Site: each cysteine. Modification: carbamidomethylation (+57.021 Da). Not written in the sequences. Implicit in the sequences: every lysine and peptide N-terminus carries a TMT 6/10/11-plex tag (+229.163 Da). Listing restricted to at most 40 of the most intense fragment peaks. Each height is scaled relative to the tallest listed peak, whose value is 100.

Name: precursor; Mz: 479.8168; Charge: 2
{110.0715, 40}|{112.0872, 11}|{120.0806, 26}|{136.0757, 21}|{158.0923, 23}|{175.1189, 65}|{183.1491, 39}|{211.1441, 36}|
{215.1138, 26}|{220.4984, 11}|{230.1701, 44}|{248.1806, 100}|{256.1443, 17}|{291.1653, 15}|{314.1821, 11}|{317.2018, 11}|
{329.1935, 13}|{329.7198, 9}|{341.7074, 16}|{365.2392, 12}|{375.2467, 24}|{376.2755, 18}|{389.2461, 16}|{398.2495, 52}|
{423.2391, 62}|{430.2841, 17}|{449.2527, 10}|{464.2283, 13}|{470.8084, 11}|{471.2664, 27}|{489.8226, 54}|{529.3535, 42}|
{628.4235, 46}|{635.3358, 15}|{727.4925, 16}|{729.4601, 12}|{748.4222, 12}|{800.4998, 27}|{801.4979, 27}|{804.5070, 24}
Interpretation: SLVVVGR
Conf.: high, 98%
Theoretical neutral mass: 957.6174 Da
Mass error: +1.7 ppm
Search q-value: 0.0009
Organism: Oceanidesulfovibrio marinus
Measured neutral mass: 957.619 Da
Residues the ladder does not order: none
Peak annotations:
* 112.0872 = imm R-NH3
* 158.0923 = y1-NH3
* 175.1189 = y1
* 215.1138 = y2-NH3
* 230.1701 = cleaved tag
* 314.1821 = y3-NH3
* 317.2018 = b1
* 430.2841 = b2
* 470.8084 = parent-H2O²⁺
* 529.3535 = b3
* 628.4235 = b4
* 727.4925 = b5

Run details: Sample from Oceanidesulfovibrio marinus. Recorded for this sample: run type: fraction series; strain: CS1; material: cells. The proteins were cleaved with trypsin. Note that the data were acquired on Q Exactive Plus with HCD fragmentation.